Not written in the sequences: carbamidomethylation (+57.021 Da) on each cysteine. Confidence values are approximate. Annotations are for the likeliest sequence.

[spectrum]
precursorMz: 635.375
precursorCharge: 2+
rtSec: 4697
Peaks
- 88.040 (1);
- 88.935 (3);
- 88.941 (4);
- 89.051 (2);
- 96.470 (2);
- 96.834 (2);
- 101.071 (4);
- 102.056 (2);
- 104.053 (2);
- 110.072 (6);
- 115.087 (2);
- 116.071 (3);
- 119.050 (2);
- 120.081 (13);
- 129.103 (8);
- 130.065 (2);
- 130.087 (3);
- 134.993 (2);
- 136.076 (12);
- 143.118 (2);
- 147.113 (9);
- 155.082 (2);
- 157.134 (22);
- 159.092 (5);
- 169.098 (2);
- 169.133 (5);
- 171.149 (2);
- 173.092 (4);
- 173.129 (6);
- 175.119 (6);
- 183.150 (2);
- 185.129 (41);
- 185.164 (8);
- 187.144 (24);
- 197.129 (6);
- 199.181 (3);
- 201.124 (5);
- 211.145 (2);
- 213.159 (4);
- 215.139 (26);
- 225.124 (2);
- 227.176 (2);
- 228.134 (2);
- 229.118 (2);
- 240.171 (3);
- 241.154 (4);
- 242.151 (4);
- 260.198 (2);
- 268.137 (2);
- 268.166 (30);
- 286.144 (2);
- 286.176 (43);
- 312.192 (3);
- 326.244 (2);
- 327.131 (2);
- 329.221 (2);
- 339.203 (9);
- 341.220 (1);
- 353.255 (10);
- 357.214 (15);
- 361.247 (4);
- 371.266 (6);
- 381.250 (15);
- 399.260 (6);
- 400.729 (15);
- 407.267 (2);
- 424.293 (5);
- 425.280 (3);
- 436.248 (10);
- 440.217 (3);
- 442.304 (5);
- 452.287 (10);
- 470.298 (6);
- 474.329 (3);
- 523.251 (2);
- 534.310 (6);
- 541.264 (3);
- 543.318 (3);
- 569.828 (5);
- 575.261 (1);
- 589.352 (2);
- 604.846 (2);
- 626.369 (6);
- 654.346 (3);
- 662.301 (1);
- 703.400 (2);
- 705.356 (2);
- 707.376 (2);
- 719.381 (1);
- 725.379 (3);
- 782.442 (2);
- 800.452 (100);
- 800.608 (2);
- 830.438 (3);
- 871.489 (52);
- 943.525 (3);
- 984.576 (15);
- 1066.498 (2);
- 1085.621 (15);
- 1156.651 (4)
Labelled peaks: 147.113 y1 +K, 260.198 y2 +L, 361.247 y3 +T, 474.329 y4 +L, 589.352 y5 +D, 703.400 y6 +N, 800.452 y7 +P, 400.729 y7²⁺, 871.489 y8 +A, 436.248 y8²⁺, 984.576 y9 +L, 1085.621 y10 +T, 543.318 y10²⁺, 1156.651 y11 +A, 185.129 b2 +LA, 286.176 b3 +T, 399.260 b4 +L, 470.298 b5 +A, 129.103 y1-H2O, 130.087 y1-NH3, 782.442 y7-H2O, 534.310 y10-H2O²⁺, 569.828 y11-H2O²⁺, 268.166 b3-H2O, 381.250 b4-H2O, 452.287 b5-H2O, 157.134 a2, 371.266 a4, 442.304 a5, 626.369 p-H2O²⁺, 155.082 internal-AT-H2O, 169.098 internal-AP, 173.092 internal-AT, 187.144 internal-TL-CO, 197.129 internal-TL-H2O, 201.124 internal-DL-CO, 215.139 internal-TL, 229.118 internal-DL, 327.131 internal-PND, 357.214 internal-ATLA, 440.217 internal-PNDL, 541.264 internal-PNDLT, 654.346 internal-PNDLTL, 88.040 immonium D
Candidate: LATLAPNDLTLK
Estimated confidence: 0.99
Formula: C57H100N14O18; Matched intensity: 75%; Taxon: Pristionchus pacificus; Neutral mass: 1268.735 Da; Order not fixed by the main ion series: none

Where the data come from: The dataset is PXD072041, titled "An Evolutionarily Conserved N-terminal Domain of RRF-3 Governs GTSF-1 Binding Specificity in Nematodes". The study's record names Caenorhabditis briggsae and Pristionchus pacificus. Gravid adult lysate immunoprecipitation; short SDS-PAGE run, in-gel trypsin digestion, StageTip desalting; nano-LC C18 94 min gradient on Q Exactive Plus, top 10 data-dependent acquisition, label-free quantification with MaxQuant. Sample conditions: material: whole animals (gravid adults); genotype: wild type; treatment: IgG control (rabbit IgG); time: adult; extract: immunoprecipitation. Proteins were digested with trypsin. Fragmentation was carried out by HCD, with Q Exactive Plus as the instrument.